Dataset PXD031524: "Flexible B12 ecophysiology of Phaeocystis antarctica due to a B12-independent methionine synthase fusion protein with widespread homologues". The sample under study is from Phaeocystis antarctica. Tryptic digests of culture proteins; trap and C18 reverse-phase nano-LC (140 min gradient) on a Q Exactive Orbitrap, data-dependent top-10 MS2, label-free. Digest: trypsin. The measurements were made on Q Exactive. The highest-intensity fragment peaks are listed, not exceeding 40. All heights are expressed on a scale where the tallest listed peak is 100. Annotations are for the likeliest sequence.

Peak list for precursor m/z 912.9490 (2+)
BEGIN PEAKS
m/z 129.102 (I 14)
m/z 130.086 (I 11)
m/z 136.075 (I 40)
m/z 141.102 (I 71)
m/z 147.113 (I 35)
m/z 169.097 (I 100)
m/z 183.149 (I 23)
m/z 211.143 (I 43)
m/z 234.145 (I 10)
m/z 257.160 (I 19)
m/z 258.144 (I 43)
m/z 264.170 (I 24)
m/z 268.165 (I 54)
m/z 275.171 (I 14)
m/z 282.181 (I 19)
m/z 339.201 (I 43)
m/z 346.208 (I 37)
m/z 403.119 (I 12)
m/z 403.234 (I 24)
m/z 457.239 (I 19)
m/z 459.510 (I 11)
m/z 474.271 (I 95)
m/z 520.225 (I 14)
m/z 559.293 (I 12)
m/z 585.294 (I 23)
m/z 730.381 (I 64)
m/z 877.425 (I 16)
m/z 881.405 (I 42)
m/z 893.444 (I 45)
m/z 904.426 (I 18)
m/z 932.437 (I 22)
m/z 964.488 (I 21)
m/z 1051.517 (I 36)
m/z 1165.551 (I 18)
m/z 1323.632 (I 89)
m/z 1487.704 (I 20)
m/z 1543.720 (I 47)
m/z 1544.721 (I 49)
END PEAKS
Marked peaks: 147.113 -> y1 +K, 275.171 -> y2 +Q, 346.208 -> y3 +A, 474.271 -> y4 +Q, 730.381 -> y6 +QQ, 893.444 -> y7 +Y, 964.488 -> y8 +A, 1051.517 -> y9 +S, 1165.551 -> y10 +N, 1323.632 -> y12 +GT, 1543.720 -> y14 +GY, 877.425 -> y16++ +PL, 169.097 -> b2 +AP, 282.181 -> b3 +L, 339.201 -> b4 +G, 559.293 -> b6 +YG, 932.437 -> b10, 129.102 -> y1-H2O, 130.086 -> y1-NH3, 257.160 -> y2-H2O, 258.144 -> y2-NH3, 457.239 -> y4-NH3, 585.294 -> y5-NH3, 264.170 -> b3-H2O, 141.102 -> a2, 904.426 -> prec-NH3++, 183.149 -> int PL-CO, 211.143 -> int PL, 268.165 -> int PLG, 136.075 -> immonium Y, 1544.721 -> y14 M+1
Match: APLGYGTNSAYQQQAQK
Chance of being right: 99%
Modified residues: none | Chemical formula: C79H121N23O27 | Calculated mass: 1823.8802 Da | Mass error: +1.8 ppm | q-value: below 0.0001 | Observed mass: 1823.883 Da